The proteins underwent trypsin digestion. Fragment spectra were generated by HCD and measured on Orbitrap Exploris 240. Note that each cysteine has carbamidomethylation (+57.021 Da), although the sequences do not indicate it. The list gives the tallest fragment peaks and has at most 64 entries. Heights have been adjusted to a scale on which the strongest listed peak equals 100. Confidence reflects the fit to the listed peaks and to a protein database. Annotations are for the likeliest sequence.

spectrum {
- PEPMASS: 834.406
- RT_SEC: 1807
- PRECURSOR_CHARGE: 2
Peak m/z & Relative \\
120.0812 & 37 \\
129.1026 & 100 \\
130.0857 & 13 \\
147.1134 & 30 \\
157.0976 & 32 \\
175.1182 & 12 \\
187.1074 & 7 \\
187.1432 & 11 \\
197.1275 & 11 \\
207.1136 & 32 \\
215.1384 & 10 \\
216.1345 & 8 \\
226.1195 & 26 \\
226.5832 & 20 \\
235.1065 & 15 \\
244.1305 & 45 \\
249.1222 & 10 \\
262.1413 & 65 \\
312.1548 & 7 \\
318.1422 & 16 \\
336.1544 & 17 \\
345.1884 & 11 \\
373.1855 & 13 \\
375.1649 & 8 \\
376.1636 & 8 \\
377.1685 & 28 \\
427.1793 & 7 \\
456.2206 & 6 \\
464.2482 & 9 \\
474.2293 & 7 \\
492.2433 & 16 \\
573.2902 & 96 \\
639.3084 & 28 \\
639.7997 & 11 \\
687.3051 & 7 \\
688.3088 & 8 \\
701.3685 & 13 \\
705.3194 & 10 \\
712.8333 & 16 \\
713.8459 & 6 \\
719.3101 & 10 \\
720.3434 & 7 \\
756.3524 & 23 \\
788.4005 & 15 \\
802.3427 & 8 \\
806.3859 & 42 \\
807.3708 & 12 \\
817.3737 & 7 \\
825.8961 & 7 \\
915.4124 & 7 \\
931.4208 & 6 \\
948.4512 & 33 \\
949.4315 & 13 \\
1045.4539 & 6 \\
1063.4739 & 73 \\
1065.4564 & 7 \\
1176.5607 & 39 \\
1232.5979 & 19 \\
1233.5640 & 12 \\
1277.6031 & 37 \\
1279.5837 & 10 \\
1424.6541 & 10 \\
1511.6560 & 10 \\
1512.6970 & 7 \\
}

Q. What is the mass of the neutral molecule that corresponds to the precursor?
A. Subtract 1.00728 from the m/z and multiply the result by 2: 1666.797 Da.

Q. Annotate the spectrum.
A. {"y1 +K": 147.1134, "y2 +D": 262.1413, "y3 +D": 377.1685, "y5 +PV": 573.2902, "y8 +CSK": 948.4512, "y9 +D": 1063.4739, "y10 +I": 1176.5607, "y11 +T": 1277.6031, "y11²⁺": 639.3084, "y12 +F": 1424.6541, "y12²⁺": 712.8333, "y13²⁺ +S": 756.3524, "b2 +GV": 157.0976, "b3 +S": 244.1305, "b5 +FT": 492.2433, "y1-NH3": 130.0857, "y8-NH3": 931.4208, "y9-H2O": 1045.4539, "b3-H2O": 226.1195, "b4-H2O": 373.1855, "b5-H2O": 474.2293, "a2": 129.1026, "a3": 216.1345, "a5": 464.2482, "precursor-NH3²⁺": 825.8961, "internal VS": 187.1074, "internal TI-CO": 187.1432, "internal PV": 197.1275, "internal SF-CO": 207.1136, "internal TI": 215.1384, "internal SF": 235.1065, "internal FT": 249.1222, "internal PVD": 312.1548, "internal SFT": 336.1544, "internal CSK": 376.1636, "Imm-F": 120.0812}

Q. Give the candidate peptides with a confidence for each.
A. GVSFTIDCSKPVDDK
P(correct): 99%